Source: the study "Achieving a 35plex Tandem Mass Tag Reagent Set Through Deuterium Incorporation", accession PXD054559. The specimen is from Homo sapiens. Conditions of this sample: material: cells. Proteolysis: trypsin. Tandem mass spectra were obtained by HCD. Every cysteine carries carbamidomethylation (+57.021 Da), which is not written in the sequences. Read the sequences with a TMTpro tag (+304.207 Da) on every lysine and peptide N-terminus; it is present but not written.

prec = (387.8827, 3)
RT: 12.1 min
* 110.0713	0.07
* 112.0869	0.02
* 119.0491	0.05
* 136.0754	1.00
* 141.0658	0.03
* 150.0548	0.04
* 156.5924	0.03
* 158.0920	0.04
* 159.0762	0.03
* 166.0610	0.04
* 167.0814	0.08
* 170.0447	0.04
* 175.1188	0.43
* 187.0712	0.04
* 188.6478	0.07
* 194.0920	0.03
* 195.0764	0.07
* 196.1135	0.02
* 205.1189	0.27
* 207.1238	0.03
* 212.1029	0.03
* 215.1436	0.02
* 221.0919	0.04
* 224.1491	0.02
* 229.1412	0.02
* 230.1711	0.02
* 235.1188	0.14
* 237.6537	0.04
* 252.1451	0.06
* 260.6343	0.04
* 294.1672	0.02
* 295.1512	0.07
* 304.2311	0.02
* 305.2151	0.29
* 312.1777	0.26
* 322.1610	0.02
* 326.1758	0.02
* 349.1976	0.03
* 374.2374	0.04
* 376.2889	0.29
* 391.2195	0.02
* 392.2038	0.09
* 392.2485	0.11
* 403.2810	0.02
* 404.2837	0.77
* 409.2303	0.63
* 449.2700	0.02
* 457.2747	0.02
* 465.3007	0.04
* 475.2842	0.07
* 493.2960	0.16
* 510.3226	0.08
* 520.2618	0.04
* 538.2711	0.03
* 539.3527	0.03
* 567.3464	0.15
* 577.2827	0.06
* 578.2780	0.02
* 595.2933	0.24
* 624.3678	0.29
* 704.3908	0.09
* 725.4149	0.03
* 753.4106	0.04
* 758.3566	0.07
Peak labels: 175.1188: y1 +R | 312.1777: y2 +H | 156.5924: y2²⁺ | 409.2303: y3 +P | 205.1189: y3²⁺ | 538.2711: y4 +E | 595.2933: y5 +G | 758.3566: y6 +Y | 404.2837: b1 +V | 567.3464: b2 +Y | 624.3678: b3 +G | 753.4106: b4 +E | 158.0920: y1-NH3 | 294.1672: y2-H2O | 295.1512: y2-NH3 | 391.2195: y3-H2O | 392.2038: y3-NH3 | 520.2618: y4-H2O | 260.6343: y4-H2O²⁺ | 577.2827: y5-H2O | 376.2889: a1 | 539.3527: a2 | 725.4149: a4 | 159.0762: internal GE-CO | 187.0712: internal GE | 207.1238: internal PH-CO | 221.0919: internal YG | 235.1188: internal PH | 110.0713: H immonium | 112.0869: R-NH3 immonium | 136.0754: Y immonium | 305.2151: whole tag
Proposed sequence: VYGEPHR (99%)
Modifications: only the fixed ones
Molecular formula: C46[13C]7H81N13[15N]2O14
Precursor mass error: -0.0 ppm
Share of listed intensity explained: 80%
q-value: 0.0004
Species: Homo sapiens
Residues whose order the peaks leave open: none